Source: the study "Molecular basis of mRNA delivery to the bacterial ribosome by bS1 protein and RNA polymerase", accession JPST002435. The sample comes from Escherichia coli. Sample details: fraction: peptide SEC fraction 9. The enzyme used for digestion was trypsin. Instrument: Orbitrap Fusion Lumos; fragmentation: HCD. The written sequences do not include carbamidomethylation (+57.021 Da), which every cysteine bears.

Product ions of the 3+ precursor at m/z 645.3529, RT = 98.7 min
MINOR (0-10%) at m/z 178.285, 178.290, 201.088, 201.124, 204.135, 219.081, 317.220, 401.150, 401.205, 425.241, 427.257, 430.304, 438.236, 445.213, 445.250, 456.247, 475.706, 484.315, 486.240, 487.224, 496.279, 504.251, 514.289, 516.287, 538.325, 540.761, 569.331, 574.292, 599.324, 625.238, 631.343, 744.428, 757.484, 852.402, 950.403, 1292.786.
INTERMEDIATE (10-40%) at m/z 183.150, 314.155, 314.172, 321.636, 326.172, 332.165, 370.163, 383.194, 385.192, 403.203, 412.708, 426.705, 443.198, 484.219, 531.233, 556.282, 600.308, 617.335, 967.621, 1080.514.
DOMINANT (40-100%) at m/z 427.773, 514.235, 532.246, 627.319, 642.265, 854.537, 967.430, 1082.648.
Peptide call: HFDNQPIDLPLDVLLGK
Confidence: almost certain
Modified residues: none
Molecular formula: C89H140N22O26
Mass error: +3.1 ppm
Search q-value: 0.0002
Organism: Escherichia coli
Measured neutral mass: 1933.037 Da
Annotated peaks: 204.135 y_2; 317.220 y_3; 430.304 y_4; 757.484 y_7; 854.537 y_8; 427.773 y_8²⁺; 967.621 y_9; 484.315 y_9²⁺; 1082.648 y_10; 1292.786 y_12; 642.265 b_5; 321.636 b_5²⁺; 370.163 b_6²⁺; 852.402 b_7; 426.705 b_7²⁺; 967.430 b_8; 484.219 b_8²⁺; 1080.514 b_9; 540.761 b_9²⁺; 625.238 b_5-NH3; 950.403 b_8-NH3; 475.706 b_8-NH3²⁺; 532.246 b_9-NH3²⁺; 326.172 int. PID; 425.241 int. PLDV; 538.325 int. PLDVL